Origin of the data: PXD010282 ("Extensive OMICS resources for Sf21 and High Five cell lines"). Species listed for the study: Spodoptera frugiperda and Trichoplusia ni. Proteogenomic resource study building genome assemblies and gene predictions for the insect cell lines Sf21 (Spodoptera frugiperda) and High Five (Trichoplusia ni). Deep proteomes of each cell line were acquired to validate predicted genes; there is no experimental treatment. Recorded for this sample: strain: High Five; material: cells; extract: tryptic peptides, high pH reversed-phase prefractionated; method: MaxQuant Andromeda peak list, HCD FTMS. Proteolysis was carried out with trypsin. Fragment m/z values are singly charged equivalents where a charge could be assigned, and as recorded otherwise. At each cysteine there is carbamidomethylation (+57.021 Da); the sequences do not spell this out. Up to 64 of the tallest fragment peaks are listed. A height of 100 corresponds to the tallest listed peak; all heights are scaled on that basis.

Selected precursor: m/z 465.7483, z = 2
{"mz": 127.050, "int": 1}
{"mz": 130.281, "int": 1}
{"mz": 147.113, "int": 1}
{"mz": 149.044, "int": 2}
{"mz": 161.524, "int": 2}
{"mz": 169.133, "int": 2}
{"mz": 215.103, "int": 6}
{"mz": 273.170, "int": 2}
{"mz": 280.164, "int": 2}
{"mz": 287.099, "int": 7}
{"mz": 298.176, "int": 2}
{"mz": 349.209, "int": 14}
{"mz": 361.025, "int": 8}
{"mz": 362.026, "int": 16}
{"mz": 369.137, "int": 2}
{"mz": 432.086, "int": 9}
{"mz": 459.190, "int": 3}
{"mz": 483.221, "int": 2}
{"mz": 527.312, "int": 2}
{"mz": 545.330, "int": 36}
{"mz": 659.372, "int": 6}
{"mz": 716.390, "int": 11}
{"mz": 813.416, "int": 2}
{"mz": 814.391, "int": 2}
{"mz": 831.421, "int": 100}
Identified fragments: 147.11 (y1), 215.10 (b2), 273.17 (y5^2+), 280.16 (int PVT-18), 287.10 (int N[Deamidated]GN), 298.18 (int PVT), 349.21 (y3), 369.14 (b4-17), 483.22 (b5), 545.33 (y5), 659.37 (y6), 716.39 (y7), 813.42 (y8-18), 814.39 (y8-17), 831.42 (y8)
First choice: VN[Deamidated]GNPVTTK (confidence 0.99)
PTMs: deamidation on N2
Formula: C39H67N11O15
Monoisotopic mass: 929.4818 Da
Error: +0.3 ppm
Share of listed intensity explained: 81%
Bond coverage: 7 of 8
Measured neutral mass: 929.482 Da